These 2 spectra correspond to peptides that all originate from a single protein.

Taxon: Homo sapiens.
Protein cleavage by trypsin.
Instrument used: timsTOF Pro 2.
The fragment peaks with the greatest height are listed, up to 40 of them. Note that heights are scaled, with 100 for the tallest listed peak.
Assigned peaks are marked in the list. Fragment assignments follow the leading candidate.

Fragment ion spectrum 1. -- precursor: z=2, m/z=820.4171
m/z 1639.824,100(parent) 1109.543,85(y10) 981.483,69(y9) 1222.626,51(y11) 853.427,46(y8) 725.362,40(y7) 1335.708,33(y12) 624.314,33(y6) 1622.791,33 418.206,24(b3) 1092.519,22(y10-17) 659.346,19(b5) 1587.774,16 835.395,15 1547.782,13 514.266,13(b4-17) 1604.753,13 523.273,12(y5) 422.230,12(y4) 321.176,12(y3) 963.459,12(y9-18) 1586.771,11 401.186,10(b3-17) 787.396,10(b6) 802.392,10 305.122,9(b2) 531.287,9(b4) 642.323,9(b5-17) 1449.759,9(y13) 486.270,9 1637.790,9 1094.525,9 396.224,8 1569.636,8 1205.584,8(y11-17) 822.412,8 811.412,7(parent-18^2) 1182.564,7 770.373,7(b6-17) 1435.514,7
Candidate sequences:
1. W(kyn)NLLQQQTTTTSSK, probability 0.90

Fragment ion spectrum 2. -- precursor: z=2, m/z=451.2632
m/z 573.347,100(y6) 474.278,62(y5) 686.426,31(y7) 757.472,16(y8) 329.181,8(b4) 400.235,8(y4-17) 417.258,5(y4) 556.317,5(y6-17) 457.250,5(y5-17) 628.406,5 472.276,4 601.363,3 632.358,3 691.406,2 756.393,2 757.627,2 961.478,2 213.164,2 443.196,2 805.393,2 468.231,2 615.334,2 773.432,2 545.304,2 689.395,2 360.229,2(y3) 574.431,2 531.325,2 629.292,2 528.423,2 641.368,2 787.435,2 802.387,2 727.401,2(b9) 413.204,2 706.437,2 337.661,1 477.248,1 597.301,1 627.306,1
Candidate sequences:
1. GSAIVGGGKR, probability 0.99

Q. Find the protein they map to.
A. Keratin, type II cytoskeletal 4 (KRT4, P19013).

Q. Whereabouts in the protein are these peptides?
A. GSAIVGGGKR (18-27), WNLLQQQTTTTSSK (169-182).

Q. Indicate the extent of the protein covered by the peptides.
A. They cover 24 of 520 residues (5%).